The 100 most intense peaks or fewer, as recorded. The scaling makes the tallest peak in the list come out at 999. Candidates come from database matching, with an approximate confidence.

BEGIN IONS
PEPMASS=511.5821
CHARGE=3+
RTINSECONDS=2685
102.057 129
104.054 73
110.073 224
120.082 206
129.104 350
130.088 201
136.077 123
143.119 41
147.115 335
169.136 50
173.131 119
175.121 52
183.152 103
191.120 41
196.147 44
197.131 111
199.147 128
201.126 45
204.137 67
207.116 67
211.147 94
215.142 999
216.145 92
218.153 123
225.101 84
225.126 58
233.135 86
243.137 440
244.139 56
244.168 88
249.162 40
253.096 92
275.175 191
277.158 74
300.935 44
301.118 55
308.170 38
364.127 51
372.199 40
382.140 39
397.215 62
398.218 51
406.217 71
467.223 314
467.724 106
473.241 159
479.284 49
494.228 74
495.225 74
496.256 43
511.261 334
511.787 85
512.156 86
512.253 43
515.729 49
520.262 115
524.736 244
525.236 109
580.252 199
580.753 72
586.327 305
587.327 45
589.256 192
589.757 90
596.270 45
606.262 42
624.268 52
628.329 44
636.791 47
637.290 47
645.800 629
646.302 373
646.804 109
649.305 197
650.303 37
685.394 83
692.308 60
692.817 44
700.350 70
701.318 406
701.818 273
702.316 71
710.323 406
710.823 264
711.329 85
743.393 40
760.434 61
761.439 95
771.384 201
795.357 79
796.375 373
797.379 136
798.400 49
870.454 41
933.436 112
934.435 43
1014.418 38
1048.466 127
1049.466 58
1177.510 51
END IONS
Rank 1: IELEDHFENMGAK, 99%
Mods: none | Monoisotopic mass: 1531.6977 Da | Precursor error: +17.4 ppm | Matched intensity: 70% | Neutral mass: 1531.724 Da | Peptide ends: one end was not made by the enzyme | Residues the ladder does not order: none
Identified fragments:
- 215.142: a2
- 645.800: y11^2
- 243.137: b2
- 701.318: y12-H2O^2
- 710.323: y12^2
- 646.302: y11^2 M+1
- 796.375: y7
- 129.104: y1-H2O
- 147.115: y1
- 467.223: y8^2
- 701.818: y12-H2O^2 M+1
- 710.823: y12^2 M+1
- 524.736: y9^2
- 110.073: imm(H)
- 120.082: imm(F)
- 130.088: y1-NH3
- 580.252: y10-H2O^2
- 649.305: y6
- 589.256: y10^2
- 275.175: y3
- 797.379: y7 M+1
- 102.057: imm(E)
- 1048.466: y9
- 218.153: y2
- 520.262: y5
- 933.436: y8
- 525.236: y9^2 M+1
- 646.804: y11^2 M+2
- 467.724: y8^2 M+1
- 253.096: internal DH
- 216.145: a2 M+1
- 589.757: y10^2 M+1
- 711.329: y12^2 M+2
- 225.101: internal DH-CO
- 495.225: internal LEDH
- 104.054: imm(M)
- 580.753: y10-H2O^2 M+1
- 702.316: y12-H2O^2 M+2
- 406.217: y4
- 1049.466: y9 M+1
- 225.126: b2-H2O
- 244.139: b2 M+1
- 364.127: internal EDH-H2O
- 1177.510: y10
- 515.729: y9-H2O^2
- 637.290: y11-NH3^2
- 636.791: y11-H2O^2
- 201.126: y2-NH3
- 934.435: y8 M+1
- 382.140: internal EDH
- 650.303: y6 M+1

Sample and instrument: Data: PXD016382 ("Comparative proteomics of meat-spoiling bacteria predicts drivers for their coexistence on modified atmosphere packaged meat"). Digest: trypsin. The measurements used Q Exactive HF-X as the mass spectrometer and HCD for fragmentation.